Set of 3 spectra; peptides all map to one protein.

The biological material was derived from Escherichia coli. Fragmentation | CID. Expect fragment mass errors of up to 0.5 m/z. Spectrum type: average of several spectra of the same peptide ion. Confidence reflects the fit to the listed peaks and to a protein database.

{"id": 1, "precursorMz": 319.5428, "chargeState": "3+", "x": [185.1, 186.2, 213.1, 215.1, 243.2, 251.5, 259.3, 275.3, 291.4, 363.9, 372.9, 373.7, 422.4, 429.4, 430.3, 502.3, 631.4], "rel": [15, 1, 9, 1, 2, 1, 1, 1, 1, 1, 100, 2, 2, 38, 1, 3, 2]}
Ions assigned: 502.3: y4, 631.4: y5, 372.9: y6^2+, 429.4: y7^2+, 213.1: b2, 185.1: a2
Top candidate: VLIENLKK [very strong]

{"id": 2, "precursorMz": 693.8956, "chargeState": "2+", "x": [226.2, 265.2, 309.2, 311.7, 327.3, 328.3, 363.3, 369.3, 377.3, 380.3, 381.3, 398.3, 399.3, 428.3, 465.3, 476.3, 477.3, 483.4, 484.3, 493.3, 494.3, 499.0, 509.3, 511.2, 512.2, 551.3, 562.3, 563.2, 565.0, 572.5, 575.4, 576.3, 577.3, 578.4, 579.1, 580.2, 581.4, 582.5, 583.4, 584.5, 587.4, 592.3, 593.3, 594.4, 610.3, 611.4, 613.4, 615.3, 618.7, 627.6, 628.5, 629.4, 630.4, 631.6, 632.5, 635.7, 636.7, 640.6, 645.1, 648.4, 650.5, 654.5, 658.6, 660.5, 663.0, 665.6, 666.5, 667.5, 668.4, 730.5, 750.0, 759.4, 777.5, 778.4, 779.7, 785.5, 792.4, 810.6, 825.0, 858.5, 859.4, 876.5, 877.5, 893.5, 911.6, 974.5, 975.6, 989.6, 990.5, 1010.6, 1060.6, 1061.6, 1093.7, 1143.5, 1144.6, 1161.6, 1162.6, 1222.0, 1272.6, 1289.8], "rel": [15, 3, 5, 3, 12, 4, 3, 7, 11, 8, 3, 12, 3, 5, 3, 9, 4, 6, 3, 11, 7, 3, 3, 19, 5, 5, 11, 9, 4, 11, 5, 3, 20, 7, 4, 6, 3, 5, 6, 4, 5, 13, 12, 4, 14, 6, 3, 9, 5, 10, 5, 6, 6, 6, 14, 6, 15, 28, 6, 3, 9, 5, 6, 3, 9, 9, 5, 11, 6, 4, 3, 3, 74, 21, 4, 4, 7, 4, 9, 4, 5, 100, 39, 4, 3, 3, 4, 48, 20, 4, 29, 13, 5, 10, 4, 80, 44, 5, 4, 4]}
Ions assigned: 377.3: y3, 476.3: y4, 577.3: y5, 777.5: y7, 876.5: y8, 989.6: y9, 1060.6: y10, 1161.6: y11, 1289.8: y12, 226.2: b2, 327.3: b3, 398.3: b4, 511.2: b5, 610.3: b6, 810.6: b8, 911.6: b9, 1010.6: b10, 759.4: y7-H2O, 858.5: y8-H2O, 572.5: y11-H2O^2+, 309.2: b3-H2O, 493.3: b5-H2O, 592.3: b6-H2O, 792.4: b8-H2O, 893.5: b9-H2O, 1093.7: b11-H2O, 483.4: a5, 380.3: b4-H2O or y7-H2O^2+, 399.3: b4 M+1, 477.3: y4 M+1, 512.2: b5 M+1, 578.4: y5 M+1, 611.4: b6 M+1, 778.4: y7 M+1, 877.5: y8 M+1, 990.5: y9 M+1, 1061.6: y10 M+1, 1162.6: y11 M+1
Top candidate: PQTAIVSLTVTEK [very strong]

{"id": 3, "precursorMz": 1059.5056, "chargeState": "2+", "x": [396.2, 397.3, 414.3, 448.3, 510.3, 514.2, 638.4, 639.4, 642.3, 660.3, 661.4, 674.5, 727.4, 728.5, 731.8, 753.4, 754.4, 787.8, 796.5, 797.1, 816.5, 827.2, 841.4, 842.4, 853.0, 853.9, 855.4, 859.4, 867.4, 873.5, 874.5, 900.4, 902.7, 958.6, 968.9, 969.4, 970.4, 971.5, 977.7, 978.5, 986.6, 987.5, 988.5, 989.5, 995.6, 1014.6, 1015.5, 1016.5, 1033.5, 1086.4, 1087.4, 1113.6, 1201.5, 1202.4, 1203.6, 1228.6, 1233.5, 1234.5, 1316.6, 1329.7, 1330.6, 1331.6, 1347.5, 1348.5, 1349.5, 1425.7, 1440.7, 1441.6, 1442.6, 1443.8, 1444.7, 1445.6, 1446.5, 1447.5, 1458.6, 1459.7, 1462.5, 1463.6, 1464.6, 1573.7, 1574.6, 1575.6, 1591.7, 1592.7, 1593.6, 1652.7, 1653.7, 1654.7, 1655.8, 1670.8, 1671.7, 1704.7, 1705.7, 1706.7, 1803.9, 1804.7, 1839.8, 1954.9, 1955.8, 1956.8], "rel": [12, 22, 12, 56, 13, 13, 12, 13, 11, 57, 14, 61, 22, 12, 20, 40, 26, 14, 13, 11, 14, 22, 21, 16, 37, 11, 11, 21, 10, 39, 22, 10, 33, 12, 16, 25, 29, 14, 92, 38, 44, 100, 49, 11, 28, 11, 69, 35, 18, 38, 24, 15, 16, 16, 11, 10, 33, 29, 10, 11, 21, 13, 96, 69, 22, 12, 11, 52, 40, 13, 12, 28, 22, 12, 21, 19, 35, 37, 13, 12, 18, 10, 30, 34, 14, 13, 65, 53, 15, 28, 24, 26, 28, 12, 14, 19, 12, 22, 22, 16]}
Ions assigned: 448.3: y3, 660.3: y5, 816.5: y6, 873.5: y7, 987.5: y8, 1086.4: y9, 1233.5: y10, 1347.5: y11, 674.5: y11^2+, 1462.5: y12, 731.8: y12^2+, 1591.7: y13, 796.5: y13^2+, 1704.7: y14, 853.0: y14^2+, 1803.9: y15, 902.7: y15^2+, 995.6: y16^2+, 414.3: b3, 1458.6: b12, 1670.8: b14, 642.3: y5-H2O, 855.4: y7-H2O, 969.4: y8-H2O, 970.4: y8-NH3, 1330.6: y11-NH3, 1445.6: y12-NH3, 1573.7: y13-H2O, 1574.6: y13-NH3, 396.2: b3-H2O, 397.3: b3-NH3, 510.3: b4-NH3, 638.4: b5-H2O, 639.4: b5-NH3, 753.4: b6-H2O, 867.4: b7-H2O, 1113.6: b9-H2O, 1228.6: b10-NH3, 1440.7: b12-H2O, 1652.7: b14-H2O, 1839.8: b15-NH3, 1954.9: b16-NH3, 986.6: b16^2+ or y16-H2O^2+, 661.4: y5 M+1, 874.5: y7 M+1, 971.5: y8-NH3 M+1, 988.5: y8 M+1, 1087.4: y9 M+1, 1234.5: y10 M+1, 1331.6: y11-NH3 M+1, 1348.5: y11 M+1, 1446.5: y12-NH3 M+1, 1459.7: b12 M+1, 1463.6: y12 M+1, 1575.6: y13-NH3 M+1, 1592.7: y13 M+1, 1671.7: b14 M+1, 1705.7: y14 M+1, 1955.8: b16-NH3 M+1
Top candidate: QWVIEDNFVNGRPDWDK [very strong]

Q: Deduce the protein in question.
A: D-mannonate oxidoreductase (uxuB, P39160).

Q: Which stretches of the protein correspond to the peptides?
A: VLIENLKK (67-74), PQTAIVSLTVTEK (118-130), QWVIEDNFVNGRPDWDK (259-275).

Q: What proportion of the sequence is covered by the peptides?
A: The peptides cover 38 of the 486 residues, i.e. 8%.